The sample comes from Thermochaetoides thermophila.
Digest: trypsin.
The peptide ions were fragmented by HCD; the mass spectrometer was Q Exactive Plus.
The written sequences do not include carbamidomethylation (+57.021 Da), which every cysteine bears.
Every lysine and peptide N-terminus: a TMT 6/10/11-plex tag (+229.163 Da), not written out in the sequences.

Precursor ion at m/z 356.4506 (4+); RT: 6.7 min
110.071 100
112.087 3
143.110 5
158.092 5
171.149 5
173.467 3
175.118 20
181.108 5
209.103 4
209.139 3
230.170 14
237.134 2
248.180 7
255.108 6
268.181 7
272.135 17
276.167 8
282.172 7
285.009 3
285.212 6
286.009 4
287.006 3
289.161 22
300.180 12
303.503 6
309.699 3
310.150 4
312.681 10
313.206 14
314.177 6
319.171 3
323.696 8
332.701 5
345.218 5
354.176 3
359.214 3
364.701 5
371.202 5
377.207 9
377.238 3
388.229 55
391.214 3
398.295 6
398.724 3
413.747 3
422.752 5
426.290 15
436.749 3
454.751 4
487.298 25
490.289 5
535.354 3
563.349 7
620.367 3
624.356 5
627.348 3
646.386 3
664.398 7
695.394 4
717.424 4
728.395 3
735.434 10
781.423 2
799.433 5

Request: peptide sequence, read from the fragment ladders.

With m/z 356.4506 and charge 4+, the precursor has a neutral mass of 1421.773 Da.

Beginning at water plus a proton (19.018), read the y ions from the C-terminus:
y1 175.118: +156.100 = R
y2 289.161: +114.043 = N
y3 388.229: +99.068 = V
y4 487.298: +99.069 = V
y5 624.356: +137.058 = H
y6 695.394: +71.038 = A
Last y ion to whole peptide (MH+): 727.39 = residues not identified by this step

With a proton (1.007) as the starting point, the b ladder from the N-terminus reads:
b1 377.207: +376.200 = M(+15.99) with the terminal +229.16
b2 490.289: +113.082 = L/I
b3 627.348: +137.059 = H
b4 728.395: +101.047 = T
b5 799.433: +71.038 = A

The peptide in the match is M(ox)LHTAHVVNR, at 1421.776 Da by calculation. These steps cannot tell L from I.

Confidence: confident
What each peak is: 110.07 [imm H] | 112.09 [imm R-NH3] | 158.09 [y1-NH3] | 175.12 [y1] | 181.11 [int. AH-CO] | 209.10 [int. AH] | 209.14 [int. HV-CO] | 230.17 [tag ion] | 237.13 [int. HV] | 272.14 [y2-NH3] | 289.16 [y2] | 310.15 [int. HTA] | 312.68 [y5++] | 314.18 [b3++] | 364.70 [b4++] | 371.20 [y3-NH3] | 377.21 [b1] | 388.23 [y3] | 391.21 [b5-H2O++] | 398.72 [y7++] | 426.29 [b2-CH4SO] | 487.30 [y4] | 490.29 [b2] | 563.35 [b3-CH4SO] | 624.36 [y5] | 627.35 [b3] | 664.40 [b4-CH4SO] | 695.39 [y6] | 728.40 [b4] | 735.43 [b5-CH4SO] | 781.42 [b5-H2O] | 799.43 [b5]